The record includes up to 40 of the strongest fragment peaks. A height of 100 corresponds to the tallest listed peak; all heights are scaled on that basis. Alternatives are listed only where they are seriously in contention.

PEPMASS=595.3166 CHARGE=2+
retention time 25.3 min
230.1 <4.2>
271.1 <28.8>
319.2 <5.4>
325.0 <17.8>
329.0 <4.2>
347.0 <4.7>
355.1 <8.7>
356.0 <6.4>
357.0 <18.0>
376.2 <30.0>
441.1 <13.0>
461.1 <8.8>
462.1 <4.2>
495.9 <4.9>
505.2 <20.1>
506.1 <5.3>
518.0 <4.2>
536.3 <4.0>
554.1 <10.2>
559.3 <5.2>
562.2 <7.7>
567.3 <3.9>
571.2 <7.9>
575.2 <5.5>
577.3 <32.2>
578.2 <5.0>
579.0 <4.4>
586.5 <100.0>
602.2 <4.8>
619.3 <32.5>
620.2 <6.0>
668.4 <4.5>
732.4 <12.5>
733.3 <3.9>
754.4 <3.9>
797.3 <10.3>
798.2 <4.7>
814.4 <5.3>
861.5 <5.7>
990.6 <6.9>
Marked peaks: 329.0 -> b3, 376.2 -> y1, 441.1 -> b4-NH3, 495.9 -> y6++, 505.2 -> y2, 506.1 -> y2 isotope, 554.1 -> b5-NH3, 571.2 -> b5, 586.5 -> prec-H2O++, 602.2 -> y3-NH3, 619.3 -> y3, 620.2 -> y3 isotope, 668.4 -> b6-NH3, 732.4 -> y4, 733.3 -> y4 isotope, 797.3 -> b7-NH3, 798.2 -> b7-NH3 isotope, 814.4 -> b7, 861.5 -> y5, 990.6 -> y6
Best hit: QAEELNEK[TMT6plex]
How sure: almost certain, 99%
Modifications: a TMT 6/10/11-plex tag on K8
Formula: C47[13C]4H85N12[15N]O19
Calculated monoisotopic mass: 1188.6189 Da
Precursor mass error: -0.2 ppm
Intensity explained: 62%
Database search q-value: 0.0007
Protein match: ATP-dependent DNA helicase Q1 (RECQL, P46063)
Precursor neutral mass: 1188.619 Da

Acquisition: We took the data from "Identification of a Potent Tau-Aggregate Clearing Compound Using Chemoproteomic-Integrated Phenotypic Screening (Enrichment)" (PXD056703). organism=Homo sapiens. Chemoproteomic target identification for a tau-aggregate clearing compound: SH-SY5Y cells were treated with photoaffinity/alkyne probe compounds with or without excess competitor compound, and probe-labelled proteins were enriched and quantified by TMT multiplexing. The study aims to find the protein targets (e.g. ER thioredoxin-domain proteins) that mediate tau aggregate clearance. Experimental condition: strain: SH-SY5Y; material: cell lysate; extract: streptavidin enrichment of probe-labelled proteins. Digest: trypsin. Note that the data were acquired on Orbitrap Fusion Lumos with CID fragmentation. Expect fragment mass errors of up to 0.5 m/z.